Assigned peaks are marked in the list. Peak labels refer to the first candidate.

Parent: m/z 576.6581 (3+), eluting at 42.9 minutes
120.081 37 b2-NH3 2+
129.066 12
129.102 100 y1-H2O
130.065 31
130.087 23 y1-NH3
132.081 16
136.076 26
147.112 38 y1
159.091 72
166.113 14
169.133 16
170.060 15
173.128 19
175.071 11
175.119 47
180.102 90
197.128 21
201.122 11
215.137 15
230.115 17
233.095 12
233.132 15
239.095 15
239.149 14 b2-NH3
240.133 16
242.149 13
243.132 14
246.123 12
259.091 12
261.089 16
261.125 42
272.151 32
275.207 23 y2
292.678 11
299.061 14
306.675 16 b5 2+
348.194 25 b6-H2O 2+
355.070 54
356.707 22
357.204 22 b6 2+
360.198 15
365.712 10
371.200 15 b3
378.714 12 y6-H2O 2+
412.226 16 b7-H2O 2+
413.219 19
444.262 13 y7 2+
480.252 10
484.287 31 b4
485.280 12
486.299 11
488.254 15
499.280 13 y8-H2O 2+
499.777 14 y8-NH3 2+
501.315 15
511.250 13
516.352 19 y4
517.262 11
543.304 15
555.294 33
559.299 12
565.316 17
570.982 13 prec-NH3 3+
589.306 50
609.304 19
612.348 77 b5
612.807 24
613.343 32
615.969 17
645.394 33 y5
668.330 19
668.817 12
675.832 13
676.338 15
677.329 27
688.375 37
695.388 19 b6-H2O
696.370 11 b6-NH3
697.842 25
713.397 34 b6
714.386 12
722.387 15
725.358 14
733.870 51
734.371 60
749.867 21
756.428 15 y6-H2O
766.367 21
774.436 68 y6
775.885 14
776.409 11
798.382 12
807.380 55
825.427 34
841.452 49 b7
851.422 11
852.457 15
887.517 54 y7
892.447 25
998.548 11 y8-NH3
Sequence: VRDLQTQLEELQKK - 0.99
Elemental formula: C74H130N22O25; Monoisotopic mass: 1726.9577 Da; Share of listed intensity explained: 34%; Bond coverage: 10 of 13; Protein: Golgin subfamily A member 4 (GOLGA4, Q13439); Protein's organism: Homo sapiens; Order taken from the database: V1-D3, L11-Q12

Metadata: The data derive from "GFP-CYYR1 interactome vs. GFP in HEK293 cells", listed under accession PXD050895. Species sampled: Homo sapiens. Sample conditions: strain: HEK293; material: cell lysate; extract: GFP-Trap affinity pull-down. The protease here was trypsin. Setup: Q Exactive HF-X, HCD.